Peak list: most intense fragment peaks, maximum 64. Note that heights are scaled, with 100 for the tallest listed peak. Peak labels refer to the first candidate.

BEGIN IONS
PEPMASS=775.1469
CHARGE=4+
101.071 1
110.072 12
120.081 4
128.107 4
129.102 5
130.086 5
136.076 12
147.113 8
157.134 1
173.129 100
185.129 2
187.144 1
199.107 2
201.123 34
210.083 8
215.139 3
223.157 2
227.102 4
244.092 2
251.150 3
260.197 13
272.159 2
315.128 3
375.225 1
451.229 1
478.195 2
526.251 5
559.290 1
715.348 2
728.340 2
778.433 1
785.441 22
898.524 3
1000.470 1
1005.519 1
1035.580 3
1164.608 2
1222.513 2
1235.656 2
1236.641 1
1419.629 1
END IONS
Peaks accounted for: 101.071 (imm Q) | 110.072 (imm H) | 129.102 (y_1-H2O) | 130.086 (y_1-NH3) | 136.076 (imm Y) | 147.113 (y_1) | 157.134 (internal-LA-CO) | 173.129 (a_2) | 185.129 (internal-LA) | 187.144 (internal-LT-CO) | 201.123 (b_2) | 215.139 (internal-LT) | 223.157 (internal-LH-CO) | 244.092 (internal-DQ) | 251.150 (internal-LH) | 260.197 (y_2) | 272.159 (b_3) | 315.128 (internal-ADQ) | 375.225 (y_3) | 451.229 (internal-LAEH) | 478.195 (internal-ADQY) | 526.251 (internal-PLAED) | 785.441 (y_7) | 898.524 (y_8) | 1035.580 (y_9) | 1235.656 (y_11)
Assignment: SLADQYLHSEDYLTLLAEHIPLAEDIK
Confidence: 90%
Modified residues: none
Molecular formula: C140H217N33O46
Precursor mass error: -2.3 ppm
Explained intensity: 87%
Bond coverage: 9 of 26
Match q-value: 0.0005
Protein match: ATP-dependent helicase/deoxyribonuclease subunit B (addB, P23477)
Position in protein: 175-201
Neutral mass: 3096.558 Da
Order not fixed by the main ion series: S1-L2, D4-L16, A17-E18, P21-E24

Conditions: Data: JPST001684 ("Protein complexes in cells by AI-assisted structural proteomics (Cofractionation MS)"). Source species: Bacillus subtilis subsp. subtilis str. 168. Sample conditions: strain: 168. The peptides result from digestion with trypsin. Recorded on Q Exactive.